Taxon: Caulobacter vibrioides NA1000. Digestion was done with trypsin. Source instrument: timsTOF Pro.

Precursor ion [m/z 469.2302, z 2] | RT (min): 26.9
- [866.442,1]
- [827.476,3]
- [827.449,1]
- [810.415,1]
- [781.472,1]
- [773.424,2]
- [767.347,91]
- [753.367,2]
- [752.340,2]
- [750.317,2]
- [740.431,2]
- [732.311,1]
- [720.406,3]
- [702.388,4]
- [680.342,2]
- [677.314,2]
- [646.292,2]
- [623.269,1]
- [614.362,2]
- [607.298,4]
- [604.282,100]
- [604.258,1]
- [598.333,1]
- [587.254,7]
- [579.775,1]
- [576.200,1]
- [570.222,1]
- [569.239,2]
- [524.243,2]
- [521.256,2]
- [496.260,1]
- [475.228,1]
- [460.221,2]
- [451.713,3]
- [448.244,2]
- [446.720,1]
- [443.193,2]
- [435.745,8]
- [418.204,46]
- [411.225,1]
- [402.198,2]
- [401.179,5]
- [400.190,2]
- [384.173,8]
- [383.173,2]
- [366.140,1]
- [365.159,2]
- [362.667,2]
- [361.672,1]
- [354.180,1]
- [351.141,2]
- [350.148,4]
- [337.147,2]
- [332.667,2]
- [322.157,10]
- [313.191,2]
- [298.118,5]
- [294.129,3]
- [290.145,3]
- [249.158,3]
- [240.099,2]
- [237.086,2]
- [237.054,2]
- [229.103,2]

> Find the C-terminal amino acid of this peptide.
R, arginine.

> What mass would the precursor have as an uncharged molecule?
Subtract 1.00728 from the m/z and multiply the result by 2: 936.446 Da.

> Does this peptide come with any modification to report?
None to report.

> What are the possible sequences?
GLYWQDR
P(correct): 0.98
Lower-ranked matches: none

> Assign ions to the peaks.
290.15 (y_2); 418.20 (y_3); 604.28 (y_4); 767.35 (y_5); 384.17 (y_5(2+)); 400.19 (y_3-18); 401.18 (y_3-17); 587.25 (y_4-17); 294.13 (y_4-17(2+)); 750.32 (y_5-17); 460.22 (precursor-18(2+)); 322.16 (YW-28 internal); 350.15 (YW internal)